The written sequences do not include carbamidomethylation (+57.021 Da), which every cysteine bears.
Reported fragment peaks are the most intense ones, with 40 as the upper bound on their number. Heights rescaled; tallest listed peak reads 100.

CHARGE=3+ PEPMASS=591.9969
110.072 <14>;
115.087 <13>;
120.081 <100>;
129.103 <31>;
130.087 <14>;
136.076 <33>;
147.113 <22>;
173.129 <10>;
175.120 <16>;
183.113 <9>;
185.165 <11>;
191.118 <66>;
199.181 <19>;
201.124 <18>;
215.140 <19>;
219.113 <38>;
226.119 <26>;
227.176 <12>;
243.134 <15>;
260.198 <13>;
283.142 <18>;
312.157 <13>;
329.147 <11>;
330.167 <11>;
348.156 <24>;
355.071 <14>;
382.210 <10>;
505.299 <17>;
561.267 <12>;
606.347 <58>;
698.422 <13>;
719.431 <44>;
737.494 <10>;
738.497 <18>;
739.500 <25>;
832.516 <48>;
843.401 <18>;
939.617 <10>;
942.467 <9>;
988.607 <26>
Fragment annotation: y1+ = 147.113, y2+ = 260.198, y5+ = 505.299, y6+ = 606.347, y7+ = 719.431, y8+ = 832.516, y10+ = 988.607, b2+ = 219.113, b3+ = 348.156, b5+ = 561.267, b8+ = 843.401, b9+ = 942.467, y1-H2O+ = 129.103, y1-NH3+ = 130.087, y4-NH3++ = 201.124, a2+ = 191.118, int(LL-CO) = 199.181, int(LT) = 215.140, int(PQ) = 226.119, int(LL) = 227.176, int(PQG) = 283.142, int(PQGV) = 382.210, imm. F = 120.081
Interpretation: AFEVNPQGVLLTSSAIK
P(correct): 99%
Modified residues: none; Backbone bonds with an ion: 11 of 16; Source protein: Protocadherin Fat 1 (FAT1, Q14517); Protein positions: 3488-3504; Stretches of unproven order: A1-F2, V4-N5, P6-Q7, S13-A15

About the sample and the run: Source organism: Homo sapiens. The sample: material: bladder tissue; method: LC-MS/MS, Q Exactive HF. Digestion was done with trypsin. Tandem mass spectra were obtained by HCD.